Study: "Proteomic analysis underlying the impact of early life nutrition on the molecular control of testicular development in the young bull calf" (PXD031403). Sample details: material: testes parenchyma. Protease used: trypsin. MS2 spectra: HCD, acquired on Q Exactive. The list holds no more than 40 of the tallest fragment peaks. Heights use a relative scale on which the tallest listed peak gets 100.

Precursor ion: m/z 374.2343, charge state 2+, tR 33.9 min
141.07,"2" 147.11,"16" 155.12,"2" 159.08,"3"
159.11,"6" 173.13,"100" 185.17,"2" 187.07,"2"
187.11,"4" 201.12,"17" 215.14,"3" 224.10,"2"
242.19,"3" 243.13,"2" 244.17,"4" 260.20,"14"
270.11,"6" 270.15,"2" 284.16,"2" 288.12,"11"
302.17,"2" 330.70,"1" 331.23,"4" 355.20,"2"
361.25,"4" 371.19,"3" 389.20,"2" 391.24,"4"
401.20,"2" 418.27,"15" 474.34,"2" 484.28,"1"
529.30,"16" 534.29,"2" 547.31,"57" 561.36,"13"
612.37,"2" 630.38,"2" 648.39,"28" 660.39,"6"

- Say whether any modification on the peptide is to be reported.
  None to report.

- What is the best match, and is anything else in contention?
  1. VSSLTLK - very strong, 99%

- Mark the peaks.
  y6+ = 648.39 | y1+ = 147.11 | y2+ = 260.20 | y5+ = 561.36 | a2+ = 159.11 | b2+ = 187.11 | y3+ = 361.25 | y2-H2O+ = 242.19 | y6-H2O+ = 630.38 | int(SSLT) = 389.20 | int(SLT) = 302.17 | int(SLT-H2O) = 284.16